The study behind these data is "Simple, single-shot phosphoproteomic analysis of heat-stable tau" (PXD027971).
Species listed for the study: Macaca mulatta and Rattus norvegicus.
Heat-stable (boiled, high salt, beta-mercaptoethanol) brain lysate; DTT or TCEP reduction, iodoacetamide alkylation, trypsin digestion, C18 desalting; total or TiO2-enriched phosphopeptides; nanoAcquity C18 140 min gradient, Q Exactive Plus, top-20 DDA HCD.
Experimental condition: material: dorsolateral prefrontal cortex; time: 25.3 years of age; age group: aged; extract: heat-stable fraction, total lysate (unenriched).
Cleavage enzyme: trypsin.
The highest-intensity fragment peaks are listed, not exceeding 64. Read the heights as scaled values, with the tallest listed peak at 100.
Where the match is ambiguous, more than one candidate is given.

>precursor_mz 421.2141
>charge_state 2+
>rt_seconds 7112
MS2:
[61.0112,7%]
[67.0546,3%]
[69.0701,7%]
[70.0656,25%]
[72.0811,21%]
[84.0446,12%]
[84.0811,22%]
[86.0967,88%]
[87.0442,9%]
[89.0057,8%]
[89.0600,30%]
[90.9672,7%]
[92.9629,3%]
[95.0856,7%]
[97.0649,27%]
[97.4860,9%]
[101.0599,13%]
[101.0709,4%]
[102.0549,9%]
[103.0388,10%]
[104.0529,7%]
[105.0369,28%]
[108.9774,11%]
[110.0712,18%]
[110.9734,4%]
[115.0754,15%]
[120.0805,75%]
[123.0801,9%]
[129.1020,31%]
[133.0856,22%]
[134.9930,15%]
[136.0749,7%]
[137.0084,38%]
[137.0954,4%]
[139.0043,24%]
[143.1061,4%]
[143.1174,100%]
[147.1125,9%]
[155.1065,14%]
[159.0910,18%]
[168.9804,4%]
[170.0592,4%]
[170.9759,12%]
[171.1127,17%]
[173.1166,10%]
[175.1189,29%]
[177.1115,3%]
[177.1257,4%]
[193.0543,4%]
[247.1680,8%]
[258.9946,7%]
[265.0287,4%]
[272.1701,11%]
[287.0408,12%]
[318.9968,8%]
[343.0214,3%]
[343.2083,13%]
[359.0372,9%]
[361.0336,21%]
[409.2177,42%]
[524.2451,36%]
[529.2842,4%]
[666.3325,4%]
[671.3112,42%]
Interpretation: GLFDSFR
Confidence: highly likely
Modified residues: none
Molecular formula: C39H56N10O11
Calculated monoisotopic mass: 840.4130 Da
Bonds covered: 4 of 6
Residues whose order the peaks leave open: G1-L2, S5-F6
Peak assignments:
86.0967  immonium L/I
120.0805  immonium F
143.1174  a2
171.1127  b2
175.1189  y1
409.2177  y3
524.2451  y4
671.3112  y5